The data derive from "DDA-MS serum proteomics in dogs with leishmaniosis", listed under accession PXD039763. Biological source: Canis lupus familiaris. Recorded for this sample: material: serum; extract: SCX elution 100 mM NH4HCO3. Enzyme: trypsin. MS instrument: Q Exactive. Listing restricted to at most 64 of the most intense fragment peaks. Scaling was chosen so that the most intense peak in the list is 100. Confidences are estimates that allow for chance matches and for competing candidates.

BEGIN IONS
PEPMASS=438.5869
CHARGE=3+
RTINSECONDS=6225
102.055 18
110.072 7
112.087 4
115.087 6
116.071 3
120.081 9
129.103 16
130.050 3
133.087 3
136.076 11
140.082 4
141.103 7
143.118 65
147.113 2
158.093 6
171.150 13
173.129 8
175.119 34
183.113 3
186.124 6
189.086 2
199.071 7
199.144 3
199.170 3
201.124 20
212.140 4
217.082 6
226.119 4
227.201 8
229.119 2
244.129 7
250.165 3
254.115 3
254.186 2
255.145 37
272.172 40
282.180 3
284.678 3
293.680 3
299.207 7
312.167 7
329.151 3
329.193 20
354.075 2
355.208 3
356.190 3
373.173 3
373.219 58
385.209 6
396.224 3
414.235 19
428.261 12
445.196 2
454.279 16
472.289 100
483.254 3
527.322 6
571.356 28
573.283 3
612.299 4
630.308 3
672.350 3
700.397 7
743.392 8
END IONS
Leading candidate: (cam)-IKDISEVVTPR
Est. probability: 70%
Close rivals: IK(cam)DISEVVTPR, 5%
The doubt is over which residue is modified.
Neutral mass: 1312.739 Da
Fragment assignments (best match):
472.289 y4
143.118 a1
373.219 y3
272.172 y2
255.145 y2-NH3
175.119 y1
571.356 y5
201.124 int(IS)
414.235 b3
102.055 imm E
454.279 y4-H2O
171.150 int(VV-CO)
743.392 b6
173.129 int(IS-CO)
199.071 int(SE-H2O)
700.397 y6
244.129 int(KD)
141.103 b2-H2O 2+
299.207 b2
385.209 y7-H2O 2+
527.322 b4
217.082 int(SE)
158.093 y1-NH3
112.087 imm R-NH3
183.113 int(IS-H2O)
282.180 b2-NH3
199.144 int(VV)
356.190 y3-NH3
396.224 b3-H2O
355.208 y3-H2O
229.119 int(DI)
445.196 int(DISE)
189.086 int(SE-CO)